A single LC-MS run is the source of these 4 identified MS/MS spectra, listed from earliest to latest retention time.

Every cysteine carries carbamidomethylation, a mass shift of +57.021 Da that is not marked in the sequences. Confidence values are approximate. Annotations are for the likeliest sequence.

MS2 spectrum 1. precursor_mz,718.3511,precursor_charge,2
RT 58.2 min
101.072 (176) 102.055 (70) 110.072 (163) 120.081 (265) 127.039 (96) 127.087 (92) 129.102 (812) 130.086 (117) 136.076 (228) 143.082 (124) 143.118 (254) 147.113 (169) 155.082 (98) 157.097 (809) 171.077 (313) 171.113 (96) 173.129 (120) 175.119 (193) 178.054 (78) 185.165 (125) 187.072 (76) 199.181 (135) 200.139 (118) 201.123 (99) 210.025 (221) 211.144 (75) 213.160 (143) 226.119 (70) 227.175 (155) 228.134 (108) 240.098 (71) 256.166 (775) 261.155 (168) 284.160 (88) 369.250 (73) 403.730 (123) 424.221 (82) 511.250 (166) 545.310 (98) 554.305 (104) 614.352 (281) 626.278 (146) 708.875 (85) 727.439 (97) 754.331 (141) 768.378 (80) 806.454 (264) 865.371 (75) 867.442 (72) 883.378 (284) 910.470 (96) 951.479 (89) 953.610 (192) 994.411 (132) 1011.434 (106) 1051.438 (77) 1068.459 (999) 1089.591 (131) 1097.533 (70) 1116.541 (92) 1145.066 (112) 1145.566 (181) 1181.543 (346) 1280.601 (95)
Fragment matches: y1 = 147.11, y3 = 261.16, y4 = 424.22, y5 = 511.25, y6 = 626.28, y7 = 754.33, y8 = 883.38, y9 = 1011.43, y10 = 1068.46, y11 = 1181.54, y12 = 1280.60, y1-H2O = 129.10, y1-NH3 = 130.09, y8-H2O = 865.37, y9-NH3 = 994.41, y10-NH3 = 1051.44, a2 = 227.18, imm Q = 101.07, imm E = 102.06, imm Y = 136.08
Matches: {"[+42.0106]-IVLGQEQDSYGGK": 0.90}
Calculated monoisotopic mass: 1434.6991 Da; Protein match: Serum amyloid P-component (APCS, P02743); Observed mass: 1434.688 Da

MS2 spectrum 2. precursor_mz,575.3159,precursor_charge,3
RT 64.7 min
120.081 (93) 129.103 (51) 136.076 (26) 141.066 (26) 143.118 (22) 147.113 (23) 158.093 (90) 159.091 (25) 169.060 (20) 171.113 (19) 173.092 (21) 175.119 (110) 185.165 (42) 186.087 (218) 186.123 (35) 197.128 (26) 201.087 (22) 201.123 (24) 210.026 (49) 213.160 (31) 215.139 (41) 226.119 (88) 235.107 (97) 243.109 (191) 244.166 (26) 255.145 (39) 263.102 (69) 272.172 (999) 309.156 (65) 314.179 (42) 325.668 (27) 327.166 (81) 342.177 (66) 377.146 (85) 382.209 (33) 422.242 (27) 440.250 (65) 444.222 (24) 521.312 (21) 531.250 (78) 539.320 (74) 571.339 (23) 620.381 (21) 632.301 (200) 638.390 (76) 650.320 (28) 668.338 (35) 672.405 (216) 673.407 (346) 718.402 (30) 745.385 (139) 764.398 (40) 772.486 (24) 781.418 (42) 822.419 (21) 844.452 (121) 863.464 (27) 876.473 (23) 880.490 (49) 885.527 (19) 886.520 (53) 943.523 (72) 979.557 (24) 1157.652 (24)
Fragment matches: y1 = 175.12, y2 = 272.17, y4 = 444.22, y5 = 531.25, y6 = 632.30, y7 = 745.39, y8 = 844.45, y9 = 943.52, y11 = 1157.65, b2 = 186.09, b3 = 243.11, b4 = 342.18, b7 = 668.34, b8 = 781.42, b9 = 880.49, b10 = 979.56, y2-NH3 = 255.15, b2-NH3 = 169.06, b7-H2O = 650.32, b8-NH3 = 764.40, b9-NH3 = 863.46, a2 = 158.09, int. LV-CO = 185.17, int. VP = 197.13, int. LV = 213.16, int. TL = 215.14, int. PQ = 226.12, int. PQT-H2O = 309.16, int. PQT = 327.17, int. GVPQ = 382.21, int. PQTL = 440.25, int. PQTLV = 539.32, int. PQTLVV = 638.39
Matches: {"NAGVPQTLVVITSGDPR": 0.99}
Calculated monoisotopic mass: 1722.9264 Da; Protein match: Collagen alpha-5(VI) chain (COL6A5, A8TX70); Observed mass: 1722.926 Da

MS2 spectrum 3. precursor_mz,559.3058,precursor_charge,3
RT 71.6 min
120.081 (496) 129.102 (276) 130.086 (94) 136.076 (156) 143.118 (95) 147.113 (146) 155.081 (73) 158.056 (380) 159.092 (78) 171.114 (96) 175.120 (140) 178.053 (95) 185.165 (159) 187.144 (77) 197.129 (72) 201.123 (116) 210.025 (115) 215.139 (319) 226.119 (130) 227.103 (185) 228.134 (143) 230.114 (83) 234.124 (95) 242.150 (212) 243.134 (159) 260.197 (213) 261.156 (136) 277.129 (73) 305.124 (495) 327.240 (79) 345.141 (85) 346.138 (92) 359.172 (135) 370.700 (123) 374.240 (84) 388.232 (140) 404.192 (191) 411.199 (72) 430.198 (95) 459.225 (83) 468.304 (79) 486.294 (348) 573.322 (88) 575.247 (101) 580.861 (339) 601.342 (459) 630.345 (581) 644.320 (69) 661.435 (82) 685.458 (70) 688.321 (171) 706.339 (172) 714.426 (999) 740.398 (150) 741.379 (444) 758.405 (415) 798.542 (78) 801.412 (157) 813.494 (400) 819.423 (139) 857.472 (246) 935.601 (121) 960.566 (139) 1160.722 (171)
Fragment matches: y1 = 147.11, y2 = 260.20, y4 = 486.29, y5 = 573.32, y6 = 630.35, y7 = 758.41, y8 = 857.47, b2 = 230.11, b3 = 345.14, b6 = 706.34, b7 = 819.42, y1-H2O = 129.10, y1-NH3 = 130.09, y7-H2O = 740.40, y7-NH3 = 741.38, y7-H2O 2+ = 370.70, b5-H2O = 575.25, b7-H2O = 801.41, imm F = 120.08
Matches: {"TQN[+0.9840]FTLLVQGSPELK": 0.85}
Calculated monoisotopic mass: 1674.8829 Da; Protein match: Basal cell adhesion molecule (BCAM, P50895); Observed mass: 1674.896 Da

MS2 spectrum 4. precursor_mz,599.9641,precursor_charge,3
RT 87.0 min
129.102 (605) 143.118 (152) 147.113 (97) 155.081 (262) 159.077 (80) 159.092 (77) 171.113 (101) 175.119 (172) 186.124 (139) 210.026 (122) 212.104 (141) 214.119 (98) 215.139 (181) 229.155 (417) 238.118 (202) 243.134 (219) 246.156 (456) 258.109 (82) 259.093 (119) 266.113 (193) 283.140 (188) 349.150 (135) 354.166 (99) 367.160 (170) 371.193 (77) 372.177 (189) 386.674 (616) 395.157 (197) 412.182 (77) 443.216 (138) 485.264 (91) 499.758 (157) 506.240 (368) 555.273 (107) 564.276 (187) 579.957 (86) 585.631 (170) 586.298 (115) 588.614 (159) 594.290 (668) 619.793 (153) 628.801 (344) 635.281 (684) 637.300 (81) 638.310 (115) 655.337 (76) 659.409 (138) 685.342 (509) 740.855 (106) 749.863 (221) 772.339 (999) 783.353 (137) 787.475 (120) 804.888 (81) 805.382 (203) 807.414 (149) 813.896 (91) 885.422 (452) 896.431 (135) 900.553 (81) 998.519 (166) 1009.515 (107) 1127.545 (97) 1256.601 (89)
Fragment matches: y1 = 175.12, y2 = 246.16, y4 = 506.24, y5 = 635.28, y6 = 772.34, y6 2+ = 386.67, y7 = 885.42, y7 2+ = 443.22, y8 = 998.52, y8 2+ = 499.76, y9 = 1127.55, y9 2+ = 564.28, y10 = 1256.60, y10 2+ = 628.80, y11 2+ = 685.34, y12 2+ = 749.86, y13 2+ = 813.90, y9-H2O 2+ = 555.27, y10-H2O 2+ = 619.79, y12-H2O 2+ = 740.86, y13-H2O 2+ = 804.89, y13-NH3 2+ = 805.38, b2-NH3 = 283.14, b3-NH3 = 412.18, b6-NH3 = 783.35, b7-NH3 = 896.43, b8-NH3 = 1009.52, b10-NH3 2+ = 638.31, precursor-NH3 3+ = 594.29, int. EL-CO = 215.14, int. EL = 243.13, int. QE = 258.11, int. EE = 259.09, int. ELE-H2O = 354.17, int. QEL = 371.19, int. ELE = 372.18, int. LEEI = 485.26
Matches: {"[+43.0058]-KQELEEILHEMEAR": 0.99}
Calculated monoisotopic mass: 1796.8727 Da; Protein match: Myosin-11 (MYH11, P35749); Observed mass: 1796.870 Da

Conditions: Taxon: Homo sapiens. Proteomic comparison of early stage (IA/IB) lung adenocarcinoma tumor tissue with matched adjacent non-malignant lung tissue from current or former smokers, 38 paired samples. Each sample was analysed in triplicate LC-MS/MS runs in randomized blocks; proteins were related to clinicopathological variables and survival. Conditions of this sample: material: lung tissue; clinical group: lung adenocarcinoma tumor; method: nanoLC-MS/MS, Q Exactive Plus, data-dependent, label-free. enzyme=trypsin. For these spectra the fragmentation method was HCD.